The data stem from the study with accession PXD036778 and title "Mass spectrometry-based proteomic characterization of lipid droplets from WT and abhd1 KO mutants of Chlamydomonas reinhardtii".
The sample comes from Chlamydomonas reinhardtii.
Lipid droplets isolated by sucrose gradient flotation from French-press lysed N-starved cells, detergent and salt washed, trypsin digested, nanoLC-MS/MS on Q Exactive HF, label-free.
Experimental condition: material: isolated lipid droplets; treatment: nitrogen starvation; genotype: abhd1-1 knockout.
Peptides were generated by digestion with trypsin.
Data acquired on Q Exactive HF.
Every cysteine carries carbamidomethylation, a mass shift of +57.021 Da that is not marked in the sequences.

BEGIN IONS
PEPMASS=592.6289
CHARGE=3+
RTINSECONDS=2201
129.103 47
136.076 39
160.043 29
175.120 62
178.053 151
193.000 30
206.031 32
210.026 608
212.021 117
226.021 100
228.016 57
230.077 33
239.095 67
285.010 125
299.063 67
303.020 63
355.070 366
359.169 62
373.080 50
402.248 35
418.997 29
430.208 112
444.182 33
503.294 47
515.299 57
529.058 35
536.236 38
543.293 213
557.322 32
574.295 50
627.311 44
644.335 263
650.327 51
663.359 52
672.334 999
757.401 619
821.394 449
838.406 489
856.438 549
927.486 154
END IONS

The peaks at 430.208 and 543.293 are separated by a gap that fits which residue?
The gap is 113.085, which matches leucine or isoleucine (L/I), residue mass 113.084.

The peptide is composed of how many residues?
16 residues in total.

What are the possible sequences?
RSDALEPSVGNM(ox)TQVR
Chance of being right: 99%

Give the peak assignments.
175.120 y1 | 402.248 y3 | 503.294 y4 | 650.327 y5 | 821.394 y7 | 359.169 b3 | 430.208 b4 | 543.293 b5 | 672.334 b6 | 757.401 y7-64 | 838.406 b8-18 | 515.299 a5 | 644.335 a6

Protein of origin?
ditrans,polycis-polyprenyl diphosphate synthase [(2E,6E)-farnesyldiphosphate specific] (CHLRE_17g699650v5, A0A2K3CNU5), residues 154 to 169.

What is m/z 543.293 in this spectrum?
You are looking at b5 at m/z 543.293, which corresponds to the first 5 residues (RSDAL), charge 1+.

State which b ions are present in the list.
b3, b4, b5 and b6.

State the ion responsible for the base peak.
m/z: 672.334 | Ion: b6 | Description: the first 6 residues (RSDALE), charge 1+